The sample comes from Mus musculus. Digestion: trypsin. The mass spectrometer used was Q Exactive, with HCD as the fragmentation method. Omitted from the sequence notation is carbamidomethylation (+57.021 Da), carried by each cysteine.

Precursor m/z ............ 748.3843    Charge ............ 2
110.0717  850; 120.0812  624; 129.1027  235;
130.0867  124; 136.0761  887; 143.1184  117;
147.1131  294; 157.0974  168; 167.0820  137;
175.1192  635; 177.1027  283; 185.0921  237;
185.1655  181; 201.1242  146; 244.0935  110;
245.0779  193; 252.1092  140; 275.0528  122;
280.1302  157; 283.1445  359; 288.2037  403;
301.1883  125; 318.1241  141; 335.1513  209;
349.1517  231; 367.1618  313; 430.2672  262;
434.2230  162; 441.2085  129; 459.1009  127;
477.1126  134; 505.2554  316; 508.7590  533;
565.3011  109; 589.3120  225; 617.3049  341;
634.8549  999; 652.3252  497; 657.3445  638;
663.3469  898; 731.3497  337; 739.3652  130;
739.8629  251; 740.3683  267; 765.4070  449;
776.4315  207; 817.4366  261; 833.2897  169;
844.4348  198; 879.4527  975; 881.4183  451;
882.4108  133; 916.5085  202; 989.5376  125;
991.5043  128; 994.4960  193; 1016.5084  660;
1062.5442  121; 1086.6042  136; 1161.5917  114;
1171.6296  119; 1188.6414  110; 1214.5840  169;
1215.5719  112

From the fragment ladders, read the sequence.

The precursor at m/z 748.3843 with charge 2+ has a neutral mass of 1494.754 Da.

y fragments, read from the C-terminus, starting with one water and one proton (19.018):
y1 175.1192: +156.1014 = R
y2 335.1513: +160.0321 = C(+57.02)
y3 434.2230: +99.0717 = V
y4 505.2554: +71.0324 = A
y5 652.3252: +147.0698 = F
y6 765.4070: +113.0818 = L/I
y7 879.4527: +114.0457 = N
y8 1016.5084: +137.0557 = H
From: last y ion; to: whole peptide (MH+); difference: 479.25 = a gap, not read here

Reading the b ions from the N-terminus, with a proton (1.007) as the start:
b? 280.1302: +279.1229 = a gap, not read here
b? 367.1618: +87.0316 = S
b? 617.3049: +250.1431 = a gap, perhaps H + L/I
b? 731.3497: +114.0448 = N
b? 844.4348: +113.0851 = L/I
b? 991.5043: +147.0695 = F
b? 1062.5442: +71.0399 = A
Taking water and the last b ion from MH+ leaves 415.21 = a gap, not read here

Between the cleavages of b 367.1618 and y 1016.5084, by the precursor mass: 113.10 = L/I

Partial sequence: (279.1229 Da)SLHNLFAVCR. L = Leu or Ile.

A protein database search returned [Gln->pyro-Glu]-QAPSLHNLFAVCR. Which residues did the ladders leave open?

[Gln->pyro-Glu]-QAP weighs 279.122, for the gap of 279.1229.
Calculated mass 1494.740 Da; observed 1494.754 Da.

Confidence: 99%
Peak annotations:
y1: 175.1192
y2: 335.1513
y3: 434.2230
y4: 505.2554
y5: 652.3252
y6: 765.4070
y7: 879.4527
y8: 1016.5084
y8(2+): 508.7590
y9(2+): 565.3011
y11(2+): 657.3445
b3: 280.1302
b4: 367.1618
b6: 617.3049
b7: 731.3497
b8: 844.4348
b9: 991.5043
b10: 1062.5442
y2-NH3: 318.1241
b4-H2O: 349.1517
a6: 589.3120
precursor-NH3(2+): 739.8629
PS-CO internal: 157.0974
PS-H2O internal: 167.0820
PS internal: 185.0921
SL internal: 201.1242
HN internal: 252.1092
imm. H: 110.0717
imm. F: 120.0812
precursor-NH3(2+)+i: 740.3683